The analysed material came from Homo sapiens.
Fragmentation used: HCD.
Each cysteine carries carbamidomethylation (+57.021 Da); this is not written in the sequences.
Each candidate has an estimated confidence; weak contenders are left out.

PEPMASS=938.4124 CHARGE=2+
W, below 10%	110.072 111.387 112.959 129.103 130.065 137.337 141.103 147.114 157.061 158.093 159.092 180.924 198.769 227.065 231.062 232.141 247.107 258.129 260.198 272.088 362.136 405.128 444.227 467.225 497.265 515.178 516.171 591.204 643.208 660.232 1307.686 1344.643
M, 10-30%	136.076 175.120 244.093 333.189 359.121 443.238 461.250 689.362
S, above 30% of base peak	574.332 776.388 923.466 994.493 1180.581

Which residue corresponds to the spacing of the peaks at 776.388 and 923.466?
A gap of 147.078 fits phenylalanine (F), residue mass 147.068.

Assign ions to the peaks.
y1: 175.12
y2: 232.14
y3: 333.19
y4: 461.25
y5: 574.33
y6: 689.36
y7: 776.39
y8: 923.47
y9: 994.49
y10: 1180.58
b4: 405.13
y1-NH3: 158.09
y4-H2O: 443.24
y4-NH3: 444.23
b2-H2O: 157.06
b3-H2O: 272.09
b5-H2O: 515.18
internal DD: 231.06
internal DQ: 244.09
internal DDQ: 359.12
immonium Y: 136.08
immonium W: 159.09

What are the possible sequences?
{"SSDDQYWAFSDIQTGR": "99%"}

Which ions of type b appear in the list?
b4.